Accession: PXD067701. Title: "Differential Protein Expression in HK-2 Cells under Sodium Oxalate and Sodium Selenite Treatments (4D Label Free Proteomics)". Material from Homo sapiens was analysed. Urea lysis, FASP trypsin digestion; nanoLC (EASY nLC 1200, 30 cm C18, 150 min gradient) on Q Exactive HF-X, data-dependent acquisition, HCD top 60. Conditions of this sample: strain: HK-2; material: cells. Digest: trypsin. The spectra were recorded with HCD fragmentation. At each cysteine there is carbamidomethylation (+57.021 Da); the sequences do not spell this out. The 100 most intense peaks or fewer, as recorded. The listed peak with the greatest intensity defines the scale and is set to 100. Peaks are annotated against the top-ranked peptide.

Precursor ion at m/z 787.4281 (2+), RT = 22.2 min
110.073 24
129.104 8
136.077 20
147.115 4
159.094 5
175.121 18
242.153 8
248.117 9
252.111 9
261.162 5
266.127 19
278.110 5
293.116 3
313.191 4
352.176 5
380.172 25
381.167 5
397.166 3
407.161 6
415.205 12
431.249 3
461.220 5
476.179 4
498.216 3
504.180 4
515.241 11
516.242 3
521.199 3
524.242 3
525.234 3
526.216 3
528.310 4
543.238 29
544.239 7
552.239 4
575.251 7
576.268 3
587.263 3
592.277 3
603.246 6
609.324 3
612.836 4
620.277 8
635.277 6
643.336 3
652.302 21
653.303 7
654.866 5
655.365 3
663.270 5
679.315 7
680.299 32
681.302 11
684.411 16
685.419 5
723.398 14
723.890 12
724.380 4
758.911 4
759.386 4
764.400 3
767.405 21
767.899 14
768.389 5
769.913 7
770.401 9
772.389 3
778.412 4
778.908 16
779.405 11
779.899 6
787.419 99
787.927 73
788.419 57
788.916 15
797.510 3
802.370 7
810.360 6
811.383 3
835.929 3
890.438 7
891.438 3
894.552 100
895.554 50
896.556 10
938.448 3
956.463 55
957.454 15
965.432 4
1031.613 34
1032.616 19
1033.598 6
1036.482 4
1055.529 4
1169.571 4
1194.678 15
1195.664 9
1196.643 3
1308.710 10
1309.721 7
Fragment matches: y8 894.552 | y8 13C 895.554 | y9 1031.613 | b6 680.299 | b5 543.238 | b4 380.172 | immonium H 110.073 | a6 652.302 | immonium Y 136.077 | b3 266.127 | y9 13C 1032.616 | y1 175.121 | y6 684.411 | p-17^2+ 778.908 | y10 1194.678 | y12^2+ 723.398 | b6 13C 681.302 | p-17^2+ 13C 779.405 | a5 515.241 | y8 13C2 896.556 | y11 1308.710 | b3-18 248.117 | int HN 252.111 | b5 13C 544.239 | y11 13C 1309.721 | b8 890.438 | a6 13C 653.303 | p-17^2+ 13C2 779.899 | y6 13C 685.419 | y11^2+ 654.866 | b6-17 663.270 | a4 352.176 | y13^2+ 758.911 | p-18^2+ 778.412 | int HNYH 552.239 | b5-17 526.216 | a5 13C 516.242 | b8 13C 891.438 | y11^2+ 13C 655.365
Interpretation: GAHNYHPLPVALER, probability 0.99
Modifications: none; Molecular formula: C71H108N22O19; Calculated monoisotopic mass: 1572.8161 Da; Share of listed intensity explained: 50%; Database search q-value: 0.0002; Precursor neutral mass: 1572.842 Da; Order not fixed by the main ion series: P7-L8, P9-E13